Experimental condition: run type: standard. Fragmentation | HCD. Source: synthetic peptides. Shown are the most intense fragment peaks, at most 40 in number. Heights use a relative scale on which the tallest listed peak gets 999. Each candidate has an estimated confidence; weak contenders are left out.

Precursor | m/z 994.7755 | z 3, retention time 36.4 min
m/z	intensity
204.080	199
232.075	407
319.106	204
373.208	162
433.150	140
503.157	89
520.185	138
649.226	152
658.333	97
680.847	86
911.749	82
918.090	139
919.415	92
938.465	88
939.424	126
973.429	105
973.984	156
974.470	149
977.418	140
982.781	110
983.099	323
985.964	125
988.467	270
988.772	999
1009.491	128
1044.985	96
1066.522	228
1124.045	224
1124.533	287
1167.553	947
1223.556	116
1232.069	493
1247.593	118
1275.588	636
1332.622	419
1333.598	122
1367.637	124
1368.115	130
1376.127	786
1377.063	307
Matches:
1. C[+57.0215]ASNSESDNAAC[+57.0215]EILLAEKTC[+57.0215]PSTPEK, almost certain
Observed mass: 2981.305 Da | Stretches of unproven order: C1-A2, C12-L15, A17-K19, T20-C21, P22-T24, P25-K27
Annotated peaks:
y3 373.21
y6 658.33
y8 919.42
y11 1247.59
y12^2 680.85
y16^2 938.47
y17^2 973.98
y18^2 1009.49
y19^2 1066.52
y20^2 1124.05
y21^2 1167.55
y22^2 1232.07
y23^2 1275.59
y24^2 1332.62
y25^2 1376.13
b2 232.08
b3 319.11
b4 433.15
b5 520.19
b6 649.23
y22-NH3^2 1223.56
b5-NH3 503.16
a2 204.08
precursor-H2O^3 988.77